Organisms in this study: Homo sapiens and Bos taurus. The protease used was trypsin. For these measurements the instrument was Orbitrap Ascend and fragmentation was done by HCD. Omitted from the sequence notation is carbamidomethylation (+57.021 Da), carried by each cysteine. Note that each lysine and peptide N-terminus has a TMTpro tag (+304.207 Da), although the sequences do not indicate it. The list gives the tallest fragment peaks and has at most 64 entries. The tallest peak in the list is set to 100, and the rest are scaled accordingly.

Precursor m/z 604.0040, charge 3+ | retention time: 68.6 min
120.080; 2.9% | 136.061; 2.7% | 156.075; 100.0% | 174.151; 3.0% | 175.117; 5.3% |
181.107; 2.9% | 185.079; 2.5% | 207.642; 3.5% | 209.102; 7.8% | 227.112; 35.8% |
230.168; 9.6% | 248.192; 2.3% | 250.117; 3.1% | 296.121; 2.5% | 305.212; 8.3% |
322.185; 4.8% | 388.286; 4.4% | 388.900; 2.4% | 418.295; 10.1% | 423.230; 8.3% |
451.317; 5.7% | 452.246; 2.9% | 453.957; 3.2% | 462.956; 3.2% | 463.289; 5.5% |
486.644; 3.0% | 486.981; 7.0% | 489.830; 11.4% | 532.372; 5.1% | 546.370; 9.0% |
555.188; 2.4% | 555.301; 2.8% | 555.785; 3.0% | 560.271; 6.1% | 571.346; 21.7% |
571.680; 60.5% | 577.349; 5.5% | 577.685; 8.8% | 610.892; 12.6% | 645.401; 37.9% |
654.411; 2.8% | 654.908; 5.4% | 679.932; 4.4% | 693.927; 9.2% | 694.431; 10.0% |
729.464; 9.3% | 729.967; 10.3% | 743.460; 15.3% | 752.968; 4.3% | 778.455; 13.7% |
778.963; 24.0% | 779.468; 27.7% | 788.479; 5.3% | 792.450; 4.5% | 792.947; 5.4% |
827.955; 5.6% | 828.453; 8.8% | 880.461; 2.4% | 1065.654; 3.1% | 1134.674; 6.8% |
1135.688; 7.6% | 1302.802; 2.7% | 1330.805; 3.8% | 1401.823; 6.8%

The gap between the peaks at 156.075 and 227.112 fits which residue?
The separation is 71.037, consistent with alanine (A) at residue mass 71.037.

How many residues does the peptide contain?
A total of 10 residues.

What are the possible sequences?
#1 LQKLES[Phospho]PVAH 99%

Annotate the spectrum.
156.075 is y1 | 645.401 is b6-H3PO4++ | 227.112 is y2 | 571.346 is parent-H3PO4+++ | 743.460 is b8-H3PO4++ | 610.892 is b5++ | 489.830 is b3++ | 418.295 is b1 | 694.431 is b7-H3PO4++ M+1 | 693.927 is b7-H3PO4++ | 546.370 is b4++ | 423.230 is y4 | 305.212 is whole tag | 209.102 is y2-H2O | 792.947 is b8++ M+1 | 792.450 is b8++

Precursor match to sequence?
From the calculated m/z, 604.0088, an error of -8.0 ppm follows.

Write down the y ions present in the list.
y1, y2 and y4.

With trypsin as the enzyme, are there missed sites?
1 skipped, after K3.